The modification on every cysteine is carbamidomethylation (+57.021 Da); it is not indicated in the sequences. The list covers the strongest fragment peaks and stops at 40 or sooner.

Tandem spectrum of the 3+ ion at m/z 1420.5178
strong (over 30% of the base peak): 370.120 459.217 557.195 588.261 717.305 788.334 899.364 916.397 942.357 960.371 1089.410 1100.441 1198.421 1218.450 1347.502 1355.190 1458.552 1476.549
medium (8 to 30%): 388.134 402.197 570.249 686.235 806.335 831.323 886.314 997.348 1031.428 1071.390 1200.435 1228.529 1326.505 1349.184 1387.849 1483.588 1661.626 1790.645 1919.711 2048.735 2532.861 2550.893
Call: EEEEGEKEEEEEGQEEEEEEDEGVKS[Phospho]DQAEEGGS[Phospho]EK (99%)
Modifications: phosphorylation on S26 and phosphorylation on S34 | Elemental formula: C160H245N41O91P2 | Theoretical neutral mass: 4258.5279 Da | Backbone bonds with an ion: 15 of 35 | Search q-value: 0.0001 | Protein's organism: Rattus norvegicus | Order not fixed by the main ion series: E4-K7, G13-Q14, E18-D21, E22-Q28, A29-E30, G32-K36
Fragment matches: 459.22 is y5-H3PO4, 588.26 is y6-H3PO4, 1198.42 is y11-H3PO4, 788.33 is y8-H3PO4, 557.20 is y5, 960.37 is b8, 942.36 is b8-H2O, 1476.55 is b12, 1089.41 is b9, 1347.50 is b11, 1218.45 is b10, 370.12 is b3-H2O, 717.31 is y7-H3PO4, 1458.55 is b12-H2O, 916.40 is y9-H3PO4, 1200.44 is b10-H2O, 886.31 is y8, 2550.89 is b21, 1031.43 is y10-H3PO4, 1326.51 is y12-H3PO4, 1919.71 is b16, 1790.65 is b15, 1071.39 is b9-H2O, 388.13 is b3, 1387.85 is parent-H3PO4+++, 1661.63 is b14, 806.34 is y15-H3PO4++, 686.24 is y6, 2048.74 is b17, 997.35 is y9-NH3, 831.32 is b7, 402.20 is y4-H3PO4, 2532.86 is b21-H2O

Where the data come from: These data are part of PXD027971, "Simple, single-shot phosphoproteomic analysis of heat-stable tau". Organisms in this study: Macaca mulatta and Rattus norvegicus. enzyme=trypsin. The instrument in this experiment was Q Exactive.